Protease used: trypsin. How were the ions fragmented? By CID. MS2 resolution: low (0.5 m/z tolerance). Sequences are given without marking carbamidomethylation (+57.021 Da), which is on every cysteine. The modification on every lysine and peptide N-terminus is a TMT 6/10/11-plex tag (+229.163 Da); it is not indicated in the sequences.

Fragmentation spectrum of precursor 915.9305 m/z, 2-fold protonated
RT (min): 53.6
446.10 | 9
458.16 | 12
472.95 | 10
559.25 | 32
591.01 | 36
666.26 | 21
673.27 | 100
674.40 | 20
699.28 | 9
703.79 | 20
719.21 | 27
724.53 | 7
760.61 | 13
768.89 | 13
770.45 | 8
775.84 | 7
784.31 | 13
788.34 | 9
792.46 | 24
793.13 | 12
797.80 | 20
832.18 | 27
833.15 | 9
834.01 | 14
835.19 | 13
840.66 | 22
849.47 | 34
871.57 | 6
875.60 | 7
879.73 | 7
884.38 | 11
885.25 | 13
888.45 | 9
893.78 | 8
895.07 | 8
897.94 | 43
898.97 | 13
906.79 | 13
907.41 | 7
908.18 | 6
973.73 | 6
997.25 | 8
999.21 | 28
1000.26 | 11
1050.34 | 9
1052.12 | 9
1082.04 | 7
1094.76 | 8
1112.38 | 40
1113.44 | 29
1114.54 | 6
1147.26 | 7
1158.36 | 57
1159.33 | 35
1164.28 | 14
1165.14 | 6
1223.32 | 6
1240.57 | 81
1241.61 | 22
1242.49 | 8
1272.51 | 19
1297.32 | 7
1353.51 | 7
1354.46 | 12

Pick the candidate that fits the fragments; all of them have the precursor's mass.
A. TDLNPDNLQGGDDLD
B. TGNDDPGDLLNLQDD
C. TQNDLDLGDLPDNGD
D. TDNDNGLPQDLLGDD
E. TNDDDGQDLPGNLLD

A: TDLNPDNLQGGDDLD.

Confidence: firm, 99%
Peaks accounted for:
* 591.01 = y6
* 719.21 = y7 +Q
* 832.18 = y8 +L
* 1158.36 = y11 +PDN
* 1272.51 = y12 +N
* 446.10 = b2 +TD
* 559.25 = b3 +L
* 673.27 = b4 +N
* 770.45 = b5 +P
* 885.25 = b6 +D
* 999.21 = b7 +N
* 1112.38 = b8 +L
* 1240.57 = b9 +Q
* 1297.32 = b10 +G
* 1354.46 = b11 +G
* 1223.32 = b9-NH3
* 906.79 = precursor-H2O^2
* 674.40 = b4 iso1
* 833.15 = y8 iso1
* 1000.26 = b7 iso1
* 1113.44 = b8 iso1
* 1159.33 = y11 iso1
* 1241.61 = b9 iso1